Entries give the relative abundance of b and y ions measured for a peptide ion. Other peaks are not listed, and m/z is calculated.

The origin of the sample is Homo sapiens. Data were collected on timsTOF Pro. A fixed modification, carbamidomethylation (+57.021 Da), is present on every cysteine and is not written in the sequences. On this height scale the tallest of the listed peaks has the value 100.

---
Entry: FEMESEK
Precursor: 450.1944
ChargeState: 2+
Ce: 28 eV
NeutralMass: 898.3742
x: [276.155, 277.118, 363.187, 408.159, 492.230, 537.201, 623.271, 624.233, 752.313, 753.276]
height: [6, 5, 57, 2, 29, 2, 100, 1, 66, 2]
ion: ["y2", "b2", "y3", "b3", "y4", "b4", "y5", "b5", "y6", "b6"]

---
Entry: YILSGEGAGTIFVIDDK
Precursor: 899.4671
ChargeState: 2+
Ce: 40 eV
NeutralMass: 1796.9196
x: [377.167, 390.239, 791.393, 848.415, 849.472, 950.519, 1007.541, 1135.599, 1209.615]
height: [100, 59, 78, 96, 76, 73, 83, 35, 87]
ion: ["y3", "b3", "b8", "b9", "y7", "y8", "y9", "y11", "b12"]

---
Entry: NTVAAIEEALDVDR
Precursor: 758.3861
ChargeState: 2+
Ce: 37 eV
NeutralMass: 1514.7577
x: [315.166, 386.203, 457.241, 570.325, 617.325, 688.362, 699.367, 817.405, 946.448, 1059.532, 1130.569, 1201.606]
height: [86, 35, 48, 76, 69, 50, 100, 82, 60, 50, 44, 64]
ion: ["b3", "b4", "b5", "b6", "y5", "y6", "b7", "y7", "y8", "y9", "y10", "y11"]

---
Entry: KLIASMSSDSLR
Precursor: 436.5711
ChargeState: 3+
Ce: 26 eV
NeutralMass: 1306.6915
x: [242.186, 355.270, 375.235, 426.307, 490.262, 513.340, 577.294, 644.380, 664.326, 795.367, 953.436, 1066.520]
height: [15, 12, 29, 21, 22, 53, 35, 12, 100, 18, 9, 16]
ion: ["b2", "b3", "y3", "b4", "y4", "b5", "y5", "b6", "y6", "y7", "y9", "y10"]

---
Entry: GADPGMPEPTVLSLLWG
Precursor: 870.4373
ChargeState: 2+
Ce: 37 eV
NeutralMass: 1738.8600
x: [529.208, 575.319, 688.403, 755.303, 953.403, 1165.556, 1211.667, 1365.672, 1478.756]
height: [63, 67, 60, 79, 30, 100, 46, 49, 39]
ion: ["b6", "y5", "y6", "b8", "b10", "b12", "y11", "b14", "b15"]

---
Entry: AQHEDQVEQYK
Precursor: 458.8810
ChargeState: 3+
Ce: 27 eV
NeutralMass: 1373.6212
x: [291.119, 310.176, 337.162, 438.235, 466.204, 469.204, 533.233, 567.277, 581.231, 588.270, 666.346, 709.290, 794.404, 808.358, 909.431, 937.401, 1038.474]
height: [19, 54, 25, 19, 22, 21, 36, 100, 51, 13, 28, 50, 11, 29, 10, 15, 11]
ion: ["b5(2+)", "y2", "b3", "y3", "b4", "b8(2+)", "b9(2+)", "y4", "b5", "y9(2+)", "y5", "b6", "y6", "b7", "y7", "b8", "y8"]

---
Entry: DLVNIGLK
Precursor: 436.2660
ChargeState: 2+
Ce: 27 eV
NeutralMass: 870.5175
x: [229.118, 260.197, 317.218, 430.302, 544.345, 555.314, 643.414]
height: [52, 71, 46, 40, 38, 70, 100]
ion: ["b2", "y2", "y3", "y4", "y5", "b5", "y6"]

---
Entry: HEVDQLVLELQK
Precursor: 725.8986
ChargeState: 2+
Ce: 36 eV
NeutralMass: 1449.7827
x: [267.109, 275.171, 388.255, 481.204, 609.263, 722.347, 729.451, 821.415, 934.499, 1184.688]
height: [31, 32, 100, 56, 67, 39, 44, 67, 42, 28]
ion: ["b2", "y2", "y3", "b4", "b5", "b6", "y6", "b7", "b8", "y10"]

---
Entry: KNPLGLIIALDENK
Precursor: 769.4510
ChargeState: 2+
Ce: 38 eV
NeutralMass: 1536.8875
x: [243.145, 261.156, 390.198, 453.282, 505.225, 510.303, 618.309, 623.388, 689.346, 736.472, 802.430, 849.556, 915.515, 920.593, 1028.599, 1033.677, 1085.620, 1148.704, 1198.704, 1277.746, 1295.757, 1409.800]
height: [21, 43, 6, 62, 38, 47, 28, 98, 67, 56, 79, 39, 100, 47, 82, 64, 77, 7, 20, 46, 58, 22]
ion: ["b2", "y2", "y3", "b4", "y4", "b5", "y5", "b6", "y6", "b7", "y7", "b8", "y8", "b9", "y9", "b10", "y10", "b11", "y11", "b12", "y12", "y13"]